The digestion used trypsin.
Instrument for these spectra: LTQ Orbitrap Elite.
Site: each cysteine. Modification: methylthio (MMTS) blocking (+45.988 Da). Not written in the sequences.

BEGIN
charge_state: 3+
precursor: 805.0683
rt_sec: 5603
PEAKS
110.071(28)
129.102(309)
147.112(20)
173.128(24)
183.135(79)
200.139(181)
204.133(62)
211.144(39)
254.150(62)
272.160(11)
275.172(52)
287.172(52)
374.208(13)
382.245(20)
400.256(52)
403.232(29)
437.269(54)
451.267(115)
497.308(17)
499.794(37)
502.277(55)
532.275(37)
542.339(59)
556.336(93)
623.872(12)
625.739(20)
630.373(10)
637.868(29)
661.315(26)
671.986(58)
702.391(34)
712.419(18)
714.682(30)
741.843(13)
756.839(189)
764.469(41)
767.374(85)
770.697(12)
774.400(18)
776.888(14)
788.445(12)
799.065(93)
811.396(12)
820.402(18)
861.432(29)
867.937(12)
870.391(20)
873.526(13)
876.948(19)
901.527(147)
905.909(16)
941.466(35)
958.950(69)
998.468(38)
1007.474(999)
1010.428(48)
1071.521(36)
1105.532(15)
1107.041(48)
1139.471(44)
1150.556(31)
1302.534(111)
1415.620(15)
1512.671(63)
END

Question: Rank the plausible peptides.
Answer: LSAKPPLGHPIYECSLEEQAGK 99%

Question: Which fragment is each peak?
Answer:
m/z 110.071: H immonium
m/z 129.102: y1-18
m/z 147.112: y1
m/z 173.128: a2
m/z 200.139: internal AK
m/z 204.133: y2
m/z 211.144: internal PL
m/z 254.150: b3-18
m/z 272.160: b3
m/z 275.172: y3
m/z 287.172: internal SAK
m/z 374.208: internal PIY
m/z 382.245: b4-18
m/z 400.256: b4
m/z 403.232: y4
m/z 451.267: b9^2
m/z 497.308: b5
m/z 499.794: b10^2
m/z 502.277: internal PPLGH
m/z 532.275: y5
m/z 556.336: b11^2
m/z 637.868: b12^2
m/z 661.315: y6
m/z 702.391: b13^2
m/z 714.682: y19^3
m/z 756.839: y13^2
m/z 764.469: b8
m/z 767.374: y21^3
m/z 774.400: y7
m/z 776.888: b14^2
m/z 799.065: precursor-18^3
m/z 811.396: b15-18^2
m/z 820.402: b15^2
m/z 861.432: y8
m/z 867.937: b16-18^2
m/z 873.526: a9
m/z 876.948: b16^2
m/z 901.527: b9
m/z 941.466: b17^2
m/z 958.950: y17^2
m/z 998.468: y18-18^2
m/z 1007.474: y18^2
m/z 1010.428: y9
m/z 1071.521: y19^2
m/z 1105.532: b20^2
m/z 1107.041: y20^2
m/z 1139.471: y10
m/z 1150.556: y21^2
m/z 1302.534: y11
m/z 1415.620: y12
m/z 1512.671: y13